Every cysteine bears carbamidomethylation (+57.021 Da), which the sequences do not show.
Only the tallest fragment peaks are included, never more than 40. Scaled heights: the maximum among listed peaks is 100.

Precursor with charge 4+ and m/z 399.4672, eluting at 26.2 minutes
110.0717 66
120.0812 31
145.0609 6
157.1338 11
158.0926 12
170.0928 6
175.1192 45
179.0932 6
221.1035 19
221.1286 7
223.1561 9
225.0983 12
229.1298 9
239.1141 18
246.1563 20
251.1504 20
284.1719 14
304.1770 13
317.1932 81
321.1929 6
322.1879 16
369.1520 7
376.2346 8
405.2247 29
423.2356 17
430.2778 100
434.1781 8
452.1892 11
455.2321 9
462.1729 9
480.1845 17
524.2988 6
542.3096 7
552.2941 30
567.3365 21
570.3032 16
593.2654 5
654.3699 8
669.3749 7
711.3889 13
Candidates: {"AIHTFVQSGSHLAAR": "near certain"}
Explained intensity: 88% | Cleavages seen: 11 of 14 | From protein: Catalase (CAT, P04040) | Residues: 508-522 | Taxon: Homo sapiens | Observed mass: 1593.840 Da
Interpreted peaks:
430.28: y4+
317.19: y3+
110.07: immonium H
175.12: y1+
120.08: immonium F
552.29: b5-H2O+
405.22: b4-H2O+
567.34: y5+
251.15: internal-IH
246.16: y2+
221.10: internal-HT-H2O
239.11: internal-HT
423.24: b4+
322.19: b3+
570.30: b5+
284.17: y5++
711.39: y7+
304.18: b3-H2O+
158.09: y1-NH3+
225.10: internal-SH
157.13: a2+
223.16: internal-IH-CO
229.13: y2-NH3+
455.23: y9-NH3++
654.37: y6+
669.37: b6+
542.31: a5+
369.15: internal-SGSH
145.06: internal-SG

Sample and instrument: Source organism: Homo sapiens. Precursors were fragmented using HCD.